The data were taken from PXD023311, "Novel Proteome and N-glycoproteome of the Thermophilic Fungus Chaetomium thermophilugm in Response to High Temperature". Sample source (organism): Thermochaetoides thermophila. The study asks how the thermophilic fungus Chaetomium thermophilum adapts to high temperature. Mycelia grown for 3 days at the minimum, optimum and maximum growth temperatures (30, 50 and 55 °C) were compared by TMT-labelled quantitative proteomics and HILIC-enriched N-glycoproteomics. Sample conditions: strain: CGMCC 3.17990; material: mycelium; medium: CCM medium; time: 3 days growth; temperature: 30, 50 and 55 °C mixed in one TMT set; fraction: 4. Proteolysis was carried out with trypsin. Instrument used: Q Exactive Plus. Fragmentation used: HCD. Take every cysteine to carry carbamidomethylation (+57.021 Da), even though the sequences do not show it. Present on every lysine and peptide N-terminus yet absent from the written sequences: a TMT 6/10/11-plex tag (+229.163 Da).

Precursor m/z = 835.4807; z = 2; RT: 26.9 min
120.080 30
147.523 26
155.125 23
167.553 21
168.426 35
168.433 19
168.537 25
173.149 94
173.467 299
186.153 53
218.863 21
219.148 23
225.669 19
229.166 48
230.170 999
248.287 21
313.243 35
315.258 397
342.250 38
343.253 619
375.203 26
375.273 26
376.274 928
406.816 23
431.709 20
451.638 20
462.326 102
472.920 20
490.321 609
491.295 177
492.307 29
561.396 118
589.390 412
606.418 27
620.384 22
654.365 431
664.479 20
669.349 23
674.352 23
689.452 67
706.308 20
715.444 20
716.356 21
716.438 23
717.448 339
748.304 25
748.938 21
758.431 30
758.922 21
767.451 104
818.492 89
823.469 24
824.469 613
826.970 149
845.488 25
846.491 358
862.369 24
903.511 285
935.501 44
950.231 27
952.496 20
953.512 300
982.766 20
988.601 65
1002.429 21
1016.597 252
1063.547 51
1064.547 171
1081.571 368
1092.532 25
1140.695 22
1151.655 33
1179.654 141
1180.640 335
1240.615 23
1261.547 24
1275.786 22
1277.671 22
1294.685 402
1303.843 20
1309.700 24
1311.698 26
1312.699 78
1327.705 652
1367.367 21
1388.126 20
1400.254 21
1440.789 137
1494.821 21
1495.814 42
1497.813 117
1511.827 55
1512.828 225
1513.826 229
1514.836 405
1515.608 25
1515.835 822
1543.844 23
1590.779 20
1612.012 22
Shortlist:
  IFVQEGIYDK, probability 0.99
Error: -1.4 ppm
Matched intensity: 70%
Bonds covered: 9 of 9
Order not fixed by the main ion series: none
What each peak is: 120.080 imm. F | 230.170 whole tag | 315.258 a1 | 343.253 b1 | 375.203 int. FVQ | 376.274 y1 | 462.326 a2 | 490.321 b2 | 561.396 a3 | 589.390 b3 | 654.365 y3 | 689.452 a4 | 717.448 b4 | 767.451 y4 | 818.492 a5 | 824.469 y5 | 826.970 prec-NH3^2 | 846.491 b5 | 903.511 b6 | 935.501 y6-H2O | 953.512 y6 | 988.601 a7 | 1016.597 b7 | 1064.547 y7-NH3 | 1081.571 y7 | 1179.654 b8 | 1180.640 y8 | 1294.685 b9 | 1309.700 y9-H2O | 1327.705 y9